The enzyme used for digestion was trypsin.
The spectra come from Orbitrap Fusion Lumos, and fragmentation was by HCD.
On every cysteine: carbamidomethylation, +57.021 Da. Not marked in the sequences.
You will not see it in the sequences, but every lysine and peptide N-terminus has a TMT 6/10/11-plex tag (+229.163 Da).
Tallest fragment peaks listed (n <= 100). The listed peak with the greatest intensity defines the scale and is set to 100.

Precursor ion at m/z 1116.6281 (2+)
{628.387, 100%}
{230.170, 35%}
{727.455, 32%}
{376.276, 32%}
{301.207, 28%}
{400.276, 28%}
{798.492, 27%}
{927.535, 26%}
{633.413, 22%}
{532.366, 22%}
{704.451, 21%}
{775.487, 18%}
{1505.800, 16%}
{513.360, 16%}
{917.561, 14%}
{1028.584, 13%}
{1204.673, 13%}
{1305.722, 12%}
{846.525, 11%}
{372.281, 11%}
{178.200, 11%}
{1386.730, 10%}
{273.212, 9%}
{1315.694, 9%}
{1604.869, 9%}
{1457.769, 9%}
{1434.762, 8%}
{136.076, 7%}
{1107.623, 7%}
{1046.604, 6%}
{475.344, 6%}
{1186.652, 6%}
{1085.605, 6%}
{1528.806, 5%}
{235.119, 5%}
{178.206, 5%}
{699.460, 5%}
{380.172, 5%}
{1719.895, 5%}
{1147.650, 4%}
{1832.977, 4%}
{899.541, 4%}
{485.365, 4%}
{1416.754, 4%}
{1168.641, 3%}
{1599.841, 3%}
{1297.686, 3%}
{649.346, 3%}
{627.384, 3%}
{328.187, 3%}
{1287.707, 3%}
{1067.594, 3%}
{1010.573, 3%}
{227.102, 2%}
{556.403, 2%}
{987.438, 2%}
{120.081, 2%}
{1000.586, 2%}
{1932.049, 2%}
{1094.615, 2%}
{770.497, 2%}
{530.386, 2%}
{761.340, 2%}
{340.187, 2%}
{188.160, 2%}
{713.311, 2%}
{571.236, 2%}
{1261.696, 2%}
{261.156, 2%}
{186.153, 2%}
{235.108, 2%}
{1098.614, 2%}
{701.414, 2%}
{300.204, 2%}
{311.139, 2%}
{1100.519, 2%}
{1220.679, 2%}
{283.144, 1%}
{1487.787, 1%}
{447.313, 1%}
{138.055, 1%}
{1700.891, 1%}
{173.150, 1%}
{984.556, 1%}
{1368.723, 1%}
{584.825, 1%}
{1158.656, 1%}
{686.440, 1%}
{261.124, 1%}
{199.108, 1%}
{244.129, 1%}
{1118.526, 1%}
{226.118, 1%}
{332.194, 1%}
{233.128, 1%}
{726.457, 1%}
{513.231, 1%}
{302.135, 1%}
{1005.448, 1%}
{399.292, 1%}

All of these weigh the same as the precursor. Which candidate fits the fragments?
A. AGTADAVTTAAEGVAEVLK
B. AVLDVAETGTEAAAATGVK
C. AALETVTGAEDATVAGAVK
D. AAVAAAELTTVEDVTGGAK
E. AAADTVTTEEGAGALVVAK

B, AVLDVAETGTEAAAATGVK. b and y ions matched: 3 for A, 34 for B, 4 for C, 4 for D and 4 for E.

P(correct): 99%
What each peak is:
226.118 int. AAT-H2O
230.170 whole tag
244.129 int. AAT
273.212 a1
301.207 b1
302.135 int. AET
328.187 int. VLD
372.281 a2
376.276 y1
400.276 b2
475.344 y2
485.365 a3
513.360 b3
532.366 y3
628.387 b4
633.413 y4
686.440 y5-H2O
699.460 a5
704.451 y5
727.455 b5
770.497 a6
775.487 y6
798.492 b6
846.525 y7
899.541 a7
917.561 y8
927.535 b7
1000.586 a8
1010.573 b8-H2O
1028.584 b8
1046.604 y9
1067.594 b9-H2O
1085.605 b9
1107.623 prec-H2O++
1147.650 y10
1158.656 a10
1168.641 b10-H2O
1186.652 b10
1204.673 y11
1287.707 y12-H2O
1297.686 b11-H2O
1305.722 y12
1315.694 b11
1368.723 b12-H2O
1386.730 b12
1416.754 y13-H2O
1434.762 y13
1457.769 b13
1487.787 y14-H2O
1505.800 y14
1528.806 b14
1599.841 b15
1604.869 y15
1700.891 b16
1719.895 y16
1832.977 y17
1932.049 y18